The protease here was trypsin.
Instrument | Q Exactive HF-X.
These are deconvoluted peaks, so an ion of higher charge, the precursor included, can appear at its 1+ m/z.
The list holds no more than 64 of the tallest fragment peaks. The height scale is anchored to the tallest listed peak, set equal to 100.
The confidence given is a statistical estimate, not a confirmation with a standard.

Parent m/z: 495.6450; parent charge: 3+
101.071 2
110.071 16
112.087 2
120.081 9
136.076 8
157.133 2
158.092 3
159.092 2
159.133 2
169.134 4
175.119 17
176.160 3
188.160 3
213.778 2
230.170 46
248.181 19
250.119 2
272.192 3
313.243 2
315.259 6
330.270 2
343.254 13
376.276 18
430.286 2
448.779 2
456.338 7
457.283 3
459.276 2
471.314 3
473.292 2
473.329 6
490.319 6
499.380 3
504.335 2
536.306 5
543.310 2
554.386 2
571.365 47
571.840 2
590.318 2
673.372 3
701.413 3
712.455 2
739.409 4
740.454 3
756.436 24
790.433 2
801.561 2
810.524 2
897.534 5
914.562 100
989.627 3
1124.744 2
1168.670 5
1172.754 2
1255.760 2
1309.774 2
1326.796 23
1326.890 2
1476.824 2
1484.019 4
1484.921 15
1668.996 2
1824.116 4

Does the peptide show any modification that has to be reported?
Yep: a TMT 6/10/11-plex tag on the N-terminus and a TMT 6/10/11-plex tag on K6.

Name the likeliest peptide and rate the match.
[+229.1629]-LLDPVK[+229.1629]GER
Chance of being right: 98%

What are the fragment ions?
112.087 (immonium R-NH3), 158.092 (y1-NH3), 175.119 (y1), 230.170 (tag ion), 315.259 (a1), 343.254 (b1), 448.779 (y6-H2O++), 456.338 (b2), 554.386 (internal-PVK[+229.1629]), 571.365 (b3), 571.840 (y8++), 701.413 (y4-NH3), 740.454 (internal-PVK[+229.1629]GE), 897.534 (y6-NH3), 914.562 (y6), 1124.744 (b6), 1484.921 (precursor)

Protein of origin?
Plectin (PLEC, Q15149), residues 3870 to 3878.

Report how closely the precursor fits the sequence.
Error in ppm: +0.2 (calculated m/z 495.6449).